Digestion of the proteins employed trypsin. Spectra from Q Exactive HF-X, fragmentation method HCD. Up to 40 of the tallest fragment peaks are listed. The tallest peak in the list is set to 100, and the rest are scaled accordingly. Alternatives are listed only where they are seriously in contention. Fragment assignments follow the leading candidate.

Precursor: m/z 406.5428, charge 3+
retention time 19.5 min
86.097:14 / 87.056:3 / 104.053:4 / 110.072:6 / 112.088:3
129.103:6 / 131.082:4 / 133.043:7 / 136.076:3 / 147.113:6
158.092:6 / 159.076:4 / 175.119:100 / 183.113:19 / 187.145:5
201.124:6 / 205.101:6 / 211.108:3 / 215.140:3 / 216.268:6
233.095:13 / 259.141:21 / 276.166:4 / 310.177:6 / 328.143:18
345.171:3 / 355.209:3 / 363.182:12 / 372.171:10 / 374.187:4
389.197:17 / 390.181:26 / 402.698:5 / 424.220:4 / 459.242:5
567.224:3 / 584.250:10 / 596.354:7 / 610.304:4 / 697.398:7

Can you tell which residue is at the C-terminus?
Arginine, R.

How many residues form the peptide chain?
A total of 11 residues.

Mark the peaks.
175.119 -> y1 | 86.097 -> Imm-L/I | 158.092 -> y1-17 | 110.072 -> Imm-H | 459.242 -> y8(2+) | 402.698 -> y7(2+) | 374.187 -> y6(2+) | 610.304 -> y5 | 87.056 -> a1 | 112.088 -> Imm-R-17

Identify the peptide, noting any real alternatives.
NSVLGHNSPHR
Probability: 0.99
Runners-up: n/a

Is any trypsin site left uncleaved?
There are none.

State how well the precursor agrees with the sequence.
By calculation the m/z is 406.5426, which means an error of +0.4 ppm.